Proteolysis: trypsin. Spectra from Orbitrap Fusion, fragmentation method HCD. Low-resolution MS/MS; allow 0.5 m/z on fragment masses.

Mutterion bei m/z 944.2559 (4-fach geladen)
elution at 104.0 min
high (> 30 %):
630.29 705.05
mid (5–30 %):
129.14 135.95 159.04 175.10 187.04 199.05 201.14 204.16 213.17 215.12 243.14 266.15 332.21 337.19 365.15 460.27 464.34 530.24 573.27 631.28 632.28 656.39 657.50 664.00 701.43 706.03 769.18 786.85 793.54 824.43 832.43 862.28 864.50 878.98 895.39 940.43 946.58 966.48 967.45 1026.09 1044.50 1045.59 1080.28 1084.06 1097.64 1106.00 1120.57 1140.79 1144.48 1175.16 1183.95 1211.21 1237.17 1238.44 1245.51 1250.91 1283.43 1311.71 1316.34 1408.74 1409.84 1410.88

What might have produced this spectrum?
1) IVRNELVAAMGEENQTLNLAAQPPAVVLMAGLQGAGK: 99%

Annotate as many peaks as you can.
705.05 y15 2+, 630.29 y7, 832.43 y9, 1408.74 y15, 1097.64 b10, 1409.84 y15 iso1, 1084.06 b20 2+, 701.43 y8, 966.48 b9, 1044.50 y11, 332.21 y4, 824.43 b7, 895.39 b8, 187.04 y2-NH3, 213.17 b2, 204.16 y2, 656.39 y14 2+, 1316.34 b25 2+, 1311.71 y14, 460.27 y5, 573.27 y6, 631.28 y7 iso1

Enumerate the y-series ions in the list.
y2, y4, y5, y6, y7, y8, y9, y11, y14 and y15.

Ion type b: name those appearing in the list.
b2, b7, b8, b9, b10, b20 and b25.

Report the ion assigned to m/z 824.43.
Identity of m/z 824.43: b7 - the first 7 residues (IVRNELV), charge 1+.